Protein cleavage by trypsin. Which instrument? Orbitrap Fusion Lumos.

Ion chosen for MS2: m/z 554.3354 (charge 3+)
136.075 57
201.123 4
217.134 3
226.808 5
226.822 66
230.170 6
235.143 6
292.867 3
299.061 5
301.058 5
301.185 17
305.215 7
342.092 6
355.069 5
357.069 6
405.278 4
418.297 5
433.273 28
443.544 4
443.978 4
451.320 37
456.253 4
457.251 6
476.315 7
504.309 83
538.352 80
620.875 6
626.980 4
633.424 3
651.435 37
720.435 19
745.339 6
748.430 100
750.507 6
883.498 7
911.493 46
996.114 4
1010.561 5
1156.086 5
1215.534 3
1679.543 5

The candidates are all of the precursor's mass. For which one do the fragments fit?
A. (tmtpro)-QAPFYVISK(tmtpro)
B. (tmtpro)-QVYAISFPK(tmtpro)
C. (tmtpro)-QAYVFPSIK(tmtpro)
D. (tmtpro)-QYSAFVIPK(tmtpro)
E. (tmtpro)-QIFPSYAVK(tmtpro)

Result: A, (tmtpro)-QAPFYVISK(tmtpro). How many b and y ions does each candidate match? 9 for A, 2 for B, 5 for C, 2 for D and 2 for E.

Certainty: 99%
Explained peaks: {"451.320": "y1", "538.352": "y2", "651.435": "y3", "750.507": "y4", "433.273": "b1", "504.309": "b2", "748.430": "b4", "911.493": "b5", "1010.561": "b6", "633.424": "y3-H2O", "405.278": "a1", "476.315": "a2", "720.435": "a4", "883.498": "a5", "201.123": "internal IS", "136.075": "Y immonium", "305.215": "whole tag"}